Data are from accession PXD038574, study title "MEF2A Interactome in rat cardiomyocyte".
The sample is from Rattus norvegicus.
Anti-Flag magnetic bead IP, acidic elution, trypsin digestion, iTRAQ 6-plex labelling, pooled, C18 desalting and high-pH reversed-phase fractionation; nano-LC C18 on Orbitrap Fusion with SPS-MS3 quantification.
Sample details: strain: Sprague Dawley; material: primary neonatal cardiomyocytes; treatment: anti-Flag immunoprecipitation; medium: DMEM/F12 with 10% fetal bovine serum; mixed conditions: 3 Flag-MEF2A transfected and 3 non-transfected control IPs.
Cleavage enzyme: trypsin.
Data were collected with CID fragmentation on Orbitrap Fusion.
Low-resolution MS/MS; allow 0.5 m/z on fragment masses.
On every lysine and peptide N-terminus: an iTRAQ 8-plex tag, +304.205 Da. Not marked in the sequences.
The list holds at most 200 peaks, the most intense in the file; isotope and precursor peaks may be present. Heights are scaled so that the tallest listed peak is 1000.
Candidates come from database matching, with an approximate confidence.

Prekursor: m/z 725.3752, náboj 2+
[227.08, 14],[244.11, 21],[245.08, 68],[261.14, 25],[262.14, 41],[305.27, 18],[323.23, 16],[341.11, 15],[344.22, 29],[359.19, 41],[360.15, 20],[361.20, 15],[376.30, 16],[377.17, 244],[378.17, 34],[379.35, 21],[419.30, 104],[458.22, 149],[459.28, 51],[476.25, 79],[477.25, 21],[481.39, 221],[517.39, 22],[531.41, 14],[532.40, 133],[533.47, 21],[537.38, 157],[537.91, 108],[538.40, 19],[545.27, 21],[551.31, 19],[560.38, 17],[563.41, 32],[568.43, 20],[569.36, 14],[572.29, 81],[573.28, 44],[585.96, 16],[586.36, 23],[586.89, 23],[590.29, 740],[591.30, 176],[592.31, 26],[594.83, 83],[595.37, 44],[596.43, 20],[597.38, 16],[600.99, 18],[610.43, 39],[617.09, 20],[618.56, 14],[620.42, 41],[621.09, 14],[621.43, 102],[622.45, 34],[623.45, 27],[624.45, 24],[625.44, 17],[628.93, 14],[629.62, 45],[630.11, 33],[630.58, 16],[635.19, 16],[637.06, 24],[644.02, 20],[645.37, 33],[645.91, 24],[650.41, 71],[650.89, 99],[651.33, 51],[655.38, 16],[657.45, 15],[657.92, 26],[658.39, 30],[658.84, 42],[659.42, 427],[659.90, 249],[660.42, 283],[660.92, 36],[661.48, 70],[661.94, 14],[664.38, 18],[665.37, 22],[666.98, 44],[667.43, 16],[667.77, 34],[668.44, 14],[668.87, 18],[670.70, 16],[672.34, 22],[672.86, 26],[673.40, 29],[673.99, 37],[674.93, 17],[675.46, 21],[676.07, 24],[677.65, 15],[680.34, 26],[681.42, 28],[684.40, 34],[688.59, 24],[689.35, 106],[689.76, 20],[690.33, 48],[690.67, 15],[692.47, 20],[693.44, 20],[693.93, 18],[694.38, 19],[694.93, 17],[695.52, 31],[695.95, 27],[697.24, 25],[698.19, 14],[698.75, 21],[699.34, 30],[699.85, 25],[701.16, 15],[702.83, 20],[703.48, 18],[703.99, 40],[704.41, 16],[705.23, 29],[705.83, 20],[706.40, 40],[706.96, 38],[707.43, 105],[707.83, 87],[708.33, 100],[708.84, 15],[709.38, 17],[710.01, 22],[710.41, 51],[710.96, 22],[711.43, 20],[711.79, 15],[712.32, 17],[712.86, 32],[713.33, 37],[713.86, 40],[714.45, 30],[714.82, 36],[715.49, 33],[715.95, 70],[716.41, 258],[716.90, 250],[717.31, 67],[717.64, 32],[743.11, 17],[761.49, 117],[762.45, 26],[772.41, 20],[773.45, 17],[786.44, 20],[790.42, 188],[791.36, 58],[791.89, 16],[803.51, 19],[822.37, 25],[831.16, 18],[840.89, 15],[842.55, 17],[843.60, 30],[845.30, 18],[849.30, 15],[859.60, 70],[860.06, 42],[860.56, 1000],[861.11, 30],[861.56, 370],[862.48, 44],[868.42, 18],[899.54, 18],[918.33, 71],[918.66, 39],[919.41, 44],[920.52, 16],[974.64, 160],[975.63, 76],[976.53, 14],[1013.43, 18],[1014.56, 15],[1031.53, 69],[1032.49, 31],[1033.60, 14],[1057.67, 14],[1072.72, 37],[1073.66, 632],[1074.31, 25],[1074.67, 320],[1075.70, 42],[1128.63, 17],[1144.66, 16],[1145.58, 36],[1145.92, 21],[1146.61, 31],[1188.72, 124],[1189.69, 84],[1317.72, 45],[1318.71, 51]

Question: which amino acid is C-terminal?
Asparagine, N.

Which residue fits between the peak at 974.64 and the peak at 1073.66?
With a residue mass of 99.07, valine (V) matches the gap of 99.02.

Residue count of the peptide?
10 residues long.

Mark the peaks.
244.11: y2-18; 245.08: y2-17; 262.14: y2; 359.19: y3-18; 377.17: y3; 378.17: y3 M+1; 419.30: b1; 458.22: y4-18; 476.25: y4; 477.25: y4 M+1; 532.40: b2; 533.47: b2 M+1; 572.29: y5-18; 590.29: y5; 591.30: y5 M+1; 660.42: b3; 672.34: y6-17; 689.35: y6; 716.41: precursor-18^2; 761.49: b4; 762.45: b4 M+1; 790.42: y7; 791.36: y7 M+1; 843.60: b5-17; 860.56: b5; 974.64: b6; 975.63: b6 M+1; 1031.53: y9; 1032.49: y9 M+1; 1073.66: b7; 1188.72: b8; 1189.69: b8 M+1; 1317.72: b9

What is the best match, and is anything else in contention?
#1 NLQTVNVDEN	very high

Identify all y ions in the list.
y2, y3, y4, y5, y6, y7 and y9.